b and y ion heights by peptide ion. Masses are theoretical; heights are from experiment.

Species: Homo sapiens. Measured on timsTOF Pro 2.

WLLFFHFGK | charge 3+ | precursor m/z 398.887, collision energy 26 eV
351.203:100 (y_3+)
488.262:34 (y_4+)
635.330:98 (y_5+)
782.398:48 (y_6+)
895.482:29 (y_7+)

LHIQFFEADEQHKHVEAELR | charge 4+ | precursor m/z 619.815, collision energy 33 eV
251.150:50 (b_2+)
364.234:40 (b_3+)
417.246:33 (y_3+)
488.283:55 (y_4+)
491.277:61 (y_8++)
492.293:53 (b_4+)
559.807:69 (y_9++)
617.325:82 (y_5+)
623.836:46 (y_10++)
639.361:30 (b_5+)
688.357:63 (y_11++)
716.394:36 (y_6+)
745.871:49 (y_12++)
781.390:69 (y_13++)
786.430:19 (b_6+)
845.911:56 (y_14++)
853.453:52 (y_7+)
915.472:42 (b_7+)
919.445:100 (y_15++)
981.548:6 (y_8+)
992.979:65 (y_16++)
994.984:55 (b_16++)
1057.009:56 (y_17++)
1101.536:33 (b_9+)
1118.607:73 (y_9+)
1246.665:23 (y_10+)

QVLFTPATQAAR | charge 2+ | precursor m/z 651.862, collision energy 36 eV
246.156:15 (y_2+)
317.193:12 (y_3+)
341.218:6 (b_3+)
488.287:9 (b_4+)
546.299:7 (y_5+)
617.337:24 (y_6+)
714.389:100 (y_7+)
815.437:30 (y_8+)
962.505:13 (y_9+)
1057.568:4 (b_10+)
1075.589:28 (y_10+)
1174.658:8 (y_11+)

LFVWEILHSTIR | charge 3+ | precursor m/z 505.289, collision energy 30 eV
261.160:34 (b_2+)
288.203:31 (y_2+)
307.174:37 (y_5++)
363.716:41 (y_6++)
420.259:39 (y_7++)
476.283:95 (y_4+)
484.780:15 (y_8++)
546.307:26 (b_4+)
577.819:100 (y_9++)
613.342:43 (y_5+)
627.354:36 (y_10++)
675.350:26 (b_5+)
700.888:4 (y_11++)
726.426:85 (y_6+)
788.434:15 (b_6+)
839.510:72 (y_7+)
968.552:45 (y_8+)
1154.632:40 (y_9+)
1253.700:16 (y_10+)

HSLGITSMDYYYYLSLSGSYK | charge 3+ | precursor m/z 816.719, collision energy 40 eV
310.176:33 (y_2+)
338.182:25 (b_3+)
395.204:44 (b_4+)
397.208:54 (y_3+)
454.230:33 (y_4+)
471.721:56 (b_9++)
508.288:35 (b_5+)
509.266:32 (y_9++)
541.262:32 (y_5+)
553.253:30 (b_10++)
609.336:43 (b_6+)
654.346:26 (y_6+)
696.367:46 (b_7+)
716.316:57 (b_12++)
741.378:100 (y_7+)
854.462:80 (y_8+)
942.435:25 (b_9+)
1017.525:48 (y_9+)
1105.498:45 (b_10+)
1156.046:11 (y_20++)
1180.589:45 (y_10+)
1268.562:21 (b_11+)
1343.652:28 (y_11+)
1431.625:17 (b_12+)
1594.688:18 (b_13+)

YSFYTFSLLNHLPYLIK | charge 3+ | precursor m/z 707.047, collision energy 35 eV
251.103:52 (b_2+)
260.197:42 (y_2+)
398.171:56 (b_3+)
536.344:60 (y_4+)
555.837:57 (y_9++)
612.379:82 (y_10++)
633.397:30 (y_5+)
655.895:51 (y_11++)
729.429:82 (y_12++)
743.872:62 (b_12++)
746.481:49 (y_6+)
779.953:100 (y_13++)
861.485:85 (y_14++)
883.540:14 (y_7+)
935.019:67 (y_15++)
978.535:48 (y_16++)
987.014:5 (b_16++)
997.583:55 (y_8+)
1110.667:21 (y_9+)
1223.751:50 (y_10+)
1457.851:22 (y_12+)

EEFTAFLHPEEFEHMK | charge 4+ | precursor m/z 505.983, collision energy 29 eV
278.153:46 (y_2+)
415.212:32 (y_3+)
523.734:40 (y_8++)
544.255:22 (y_4+)
592.264:36 (y_9++)
648.806:33 (y_10++)
665.801:18 (b_11++)
691.323:19 (y_5+)
722.340:100 (y_11++)
757.858:38 (y_12++)
808.382:68 (y_13++)
820.366:17 (y_6+)
949.408:26 (y_7+)
975.457:15 (b_8+)
1046.461:43 (y_8+)
1072.510:29 (b_9+)
1183.520:11 (y_9+)
1201.552:21 (b_10+)

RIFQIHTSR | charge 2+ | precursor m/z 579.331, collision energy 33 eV
545.319:100 (b_4+)
658.404:28 (b_5+)
795.462:52 (b_6+)
888.469:52 (y_7+)
896.510:60 (b_7+)
983.542:65 (b_8+)
1001.553:67 (y_8+)

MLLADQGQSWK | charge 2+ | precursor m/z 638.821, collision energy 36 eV
245.132:6 (b_2+)
333.192:7 (y_2+)
358.216:7 (b_3+)
420.224:7 (y_3+)
429.253:2 (b_4+)
544.280:7 (b_5+)
548.283:16 (y_4+)
605.304:23 (y_5+)
672.339:8 (b_6+)
729.360:6 (b_7+)
733.363:8 (y_6+)
848.390:4 (y_7+)
919.427:100 (y_8+)
1032.511:36 (y_9+)
1145.595:8 (y_10+)